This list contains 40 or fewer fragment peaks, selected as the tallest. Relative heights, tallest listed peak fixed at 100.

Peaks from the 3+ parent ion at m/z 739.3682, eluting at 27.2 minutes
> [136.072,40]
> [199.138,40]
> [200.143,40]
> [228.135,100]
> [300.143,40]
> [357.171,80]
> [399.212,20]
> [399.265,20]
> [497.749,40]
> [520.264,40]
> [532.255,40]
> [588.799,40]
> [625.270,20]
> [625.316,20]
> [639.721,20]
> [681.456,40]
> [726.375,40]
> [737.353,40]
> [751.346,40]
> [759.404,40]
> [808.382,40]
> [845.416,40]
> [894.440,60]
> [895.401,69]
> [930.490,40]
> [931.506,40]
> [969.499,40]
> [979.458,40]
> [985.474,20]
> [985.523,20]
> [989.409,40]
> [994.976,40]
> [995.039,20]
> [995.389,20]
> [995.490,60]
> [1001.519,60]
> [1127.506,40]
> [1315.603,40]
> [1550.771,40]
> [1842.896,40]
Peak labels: 228.135 b2, 357.171 b3, 136.072 imm. Y, 200.143 a2, 737.353 y6, 808.382 y7, 845.416 y14 2+, 994.976 y17 2+, 1315.603 y11, 1842.896 y16-NH3
Assignment: NIELGVFKQEYSAVNDAYR
Probability correct: 0.90
Chemical formula: C99H150N26O32; Calculated monoisotopic mass: 2215.0909 Da; Precursor error: -3.7 ppm; Explained intensity: 31%; Bond coverage: 6 of 18; Observed mass: 2215.083 Da

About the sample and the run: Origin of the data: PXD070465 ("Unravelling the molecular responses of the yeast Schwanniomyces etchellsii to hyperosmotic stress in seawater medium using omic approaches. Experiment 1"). Digestion enzyme: trypsin. Acquisition instrument: TripleTOF 6600+.